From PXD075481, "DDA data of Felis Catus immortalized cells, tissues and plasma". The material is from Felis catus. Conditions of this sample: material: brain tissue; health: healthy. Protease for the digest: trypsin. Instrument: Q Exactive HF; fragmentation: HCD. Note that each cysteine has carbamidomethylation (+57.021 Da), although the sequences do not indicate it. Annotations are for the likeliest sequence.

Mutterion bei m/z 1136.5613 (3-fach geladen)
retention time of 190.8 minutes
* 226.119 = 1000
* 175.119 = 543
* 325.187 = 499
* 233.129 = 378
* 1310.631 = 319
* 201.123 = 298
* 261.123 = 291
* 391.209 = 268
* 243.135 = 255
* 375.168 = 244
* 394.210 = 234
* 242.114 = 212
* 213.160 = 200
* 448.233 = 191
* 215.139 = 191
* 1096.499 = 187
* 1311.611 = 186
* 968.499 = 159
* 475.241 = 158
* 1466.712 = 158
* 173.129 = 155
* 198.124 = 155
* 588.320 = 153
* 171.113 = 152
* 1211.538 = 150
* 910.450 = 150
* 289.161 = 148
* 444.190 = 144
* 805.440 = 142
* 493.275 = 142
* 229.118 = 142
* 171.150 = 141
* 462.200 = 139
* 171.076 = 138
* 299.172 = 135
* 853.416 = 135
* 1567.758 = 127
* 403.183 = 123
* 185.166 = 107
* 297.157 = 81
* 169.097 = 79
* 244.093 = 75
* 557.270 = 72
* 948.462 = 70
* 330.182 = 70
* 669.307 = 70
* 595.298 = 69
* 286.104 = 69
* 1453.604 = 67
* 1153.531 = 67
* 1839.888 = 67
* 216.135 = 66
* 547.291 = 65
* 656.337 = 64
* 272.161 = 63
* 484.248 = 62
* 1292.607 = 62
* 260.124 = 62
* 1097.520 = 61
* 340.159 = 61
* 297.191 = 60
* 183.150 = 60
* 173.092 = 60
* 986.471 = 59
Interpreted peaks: y1 175.119 | a2 185.166 | b2 213.160 | internal LTG 272.161 | y2 289.161 | internal INA 299.172 | y3 475.241 | y4 588.320 | y7 948.462 | y10-H2O 1292.607 | y10 1310.631 | y12 1466.712 | y13 1567.758 | y17 1839.888
Potential peptides: {"VIINAATLTGAMDIALGSGATGVFTNSSWLWNR": 0.90}
Mods: none | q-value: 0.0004 | Observed mass: 3406.662 Da